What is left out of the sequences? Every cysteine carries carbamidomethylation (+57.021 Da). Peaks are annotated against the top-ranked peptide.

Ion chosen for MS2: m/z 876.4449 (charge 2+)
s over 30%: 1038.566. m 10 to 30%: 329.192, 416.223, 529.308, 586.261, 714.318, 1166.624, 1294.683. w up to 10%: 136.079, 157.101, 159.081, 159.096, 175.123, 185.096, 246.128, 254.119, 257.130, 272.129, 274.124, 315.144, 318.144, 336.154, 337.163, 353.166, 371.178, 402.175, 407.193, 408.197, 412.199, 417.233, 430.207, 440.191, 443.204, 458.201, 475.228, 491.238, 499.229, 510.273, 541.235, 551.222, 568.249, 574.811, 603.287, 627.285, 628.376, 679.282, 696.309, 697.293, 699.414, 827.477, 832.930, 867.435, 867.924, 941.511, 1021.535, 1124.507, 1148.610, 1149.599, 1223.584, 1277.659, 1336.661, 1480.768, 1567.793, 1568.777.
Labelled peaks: 329.192 = y(3) +PGR | 416.223 = y(4) +S | 529.308 = y(5) +L | 628.376 = y(6) +V | 699.414 = y(7) +A | 827.477 = y(8) +Q | 941.511 = y(9) +N | 1038.566 = y(10) +P | 1166.624 = y(11) +Q | 1294.683 = y(12) +Q | 1480.768 = y(13) +W | 1567.793 = y(14) +S | 832.930 = y(15)++ +P | 458.201 = b(4) | 586.261 = b(5) +Q | 714.318 = b(6) +Q | 1124.507 = b(10) | 1223.584 = b(11) +V | 1336.661 = b(12) +L | 1021.535 = y(10)-NH3 | 1148.610 = y(11)-H2O | 1149.599 = y(11)-NH3 | 574.811 = y(11)-H2O++ | 1277.659 = y(12)-NH3 | 440.191 = b(4)-H2O | 568.249 = b(5)-H2O | 696.309 = b(6)-H2O | 697.293 = b(6)-NH3 | 430.207 = a(4) | 867.435 = precursor-H2O++ | 867.924 = precursor-NH3++ | 315.144 = int WQ | 402.175 = int SWQ | 443.204 = int WQQ | 499.229 = int PSWQ | 627.285 = int PSWQQ
Interpretation: SPSWQQPNQAVLSPGR
Assignment confidence: 0.99
Not ruled out: none found
Formula: C76H118N24O24
Precursor mass error: +0.1 ppm
Bonds covered: 13 of 15
Source protein: PDZ and LIM domain 5 (PDLIM5, A0A8C0T5B6)
Residues: 399-414
Taxon: Canis lupus

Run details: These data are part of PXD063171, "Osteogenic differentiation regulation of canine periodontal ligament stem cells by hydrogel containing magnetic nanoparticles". The sample under study is from Canis lupus lupus. The sample: material: periodontal ligament stem cells. Digestion: trypsin. Run on Q Exactive.